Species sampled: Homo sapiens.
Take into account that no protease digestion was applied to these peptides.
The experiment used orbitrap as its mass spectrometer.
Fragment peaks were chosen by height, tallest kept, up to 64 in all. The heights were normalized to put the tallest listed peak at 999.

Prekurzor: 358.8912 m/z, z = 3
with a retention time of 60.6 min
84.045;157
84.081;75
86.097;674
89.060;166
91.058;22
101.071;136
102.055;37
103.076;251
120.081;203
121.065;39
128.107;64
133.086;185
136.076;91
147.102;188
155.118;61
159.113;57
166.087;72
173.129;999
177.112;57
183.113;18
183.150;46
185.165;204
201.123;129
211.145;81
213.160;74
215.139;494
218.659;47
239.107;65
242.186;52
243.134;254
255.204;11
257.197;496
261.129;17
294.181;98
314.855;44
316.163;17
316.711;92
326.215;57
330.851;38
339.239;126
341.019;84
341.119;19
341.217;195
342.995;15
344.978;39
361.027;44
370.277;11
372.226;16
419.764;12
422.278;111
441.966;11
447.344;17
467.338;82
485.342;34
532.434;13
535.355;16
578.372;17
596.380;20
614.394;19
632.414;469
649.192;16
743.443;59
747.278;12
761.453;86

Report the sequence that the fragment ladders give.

A precursor at m/z 358.8912 with charge 3+ means a neutral mass of 1073.652 Da.

y ladder from the C-terminus, baseline water + proton = 19.018:
y1 166.087: +147.069 = F
y2 294.181: +128.094 = K
y3 422.278: +128.097 = K
y4 535.355: +113.077 = L/I
y5 632.414: +97.059 = P
y6 761.453: +129.039 = E
How far from the last y ion to MH+? 313.21 = a gap that this step does not resolve

Reading, N- to C-terminus: [gap 313.21]EPLKKF (unresolved stretches are given as masses). L = Leu or Ile.

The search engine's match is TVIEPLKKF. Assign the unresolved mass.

313.21 = TVI (calculated 313.200)
Total: 1073.648 Da calculated, 1073.652 Da from the precursor.

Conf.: 99%
Identified fragments:
166.087 → y1 +F
294.181 → y2 +K
422.278 → y3 +K
535.355 → y4 +L
632.414 → y5 +P
316.711 → y5²⁺
761.453 → y6 +E
201.123 → b2 +TV
743.443 → y6-H2O
372.226 → y6-H2O²⁺
183.113 → b2-H2O
173.129 → a2
183.150 → int PL-CO
185.165 → int VI-CO
211.145 → int PL
213.160 → int VI
215.139 → int IE-CO
242.186 → int LK
243.134 → int IE
257.197 → int KK
339.239 → int PLK
467.338 → int PLKK
84.045 → imm(E-H2O)
84.081 → imm(K-NH3)
86.097 → imm(L/I)
102.055 → imm(E)
120.081 → imm(F)